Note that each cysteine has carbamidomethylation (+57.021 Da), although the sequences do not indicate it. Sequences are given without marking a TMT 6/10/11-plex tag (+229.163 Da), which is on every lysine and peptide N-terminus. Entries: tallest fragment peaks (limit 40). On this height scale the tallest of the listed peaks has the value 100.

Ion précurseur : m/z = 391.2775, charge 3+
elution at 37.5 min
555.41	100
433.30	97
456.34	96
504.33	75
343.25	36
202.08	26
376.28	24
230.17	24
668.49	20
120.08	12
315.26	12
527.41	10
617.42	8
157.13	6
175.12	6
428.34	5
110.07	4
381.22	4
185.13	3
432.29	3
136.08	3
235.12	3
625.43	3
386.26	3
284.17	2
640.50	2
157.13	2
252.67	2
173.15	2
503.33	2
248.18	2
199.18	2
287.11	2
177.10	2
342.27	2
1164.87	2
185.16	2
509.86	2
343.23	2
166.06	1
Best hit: ILVLAGK, confident
PTMs: only the fixed ones
Elemental formula: C50[13C]8H104N10[15N]2O12
Calculated monoisotopic mass: 1170.8106 Da
Order not shown by the fragments: none
Fragment ions:
555.41,b3
433.30,y2
456.34,b2
504.33,y3
343.25,b1
376.28,y1
230.17,tag ion
668.49,b4
315.26,a1
527.41,a3
617.42,y4
157.13,internal LA-CO
428.34,a2
185.13,internal LA
640.50,a4
252.67,y3++

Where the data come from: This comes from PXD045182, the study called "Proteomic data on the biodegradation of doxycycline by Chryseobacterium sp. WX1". This sample is of Chryseobacterium sp. P567 origin. Enzymatic digestion was performed using trypsin. These are HCD spectra acquired on Orbitrap Exploris 480.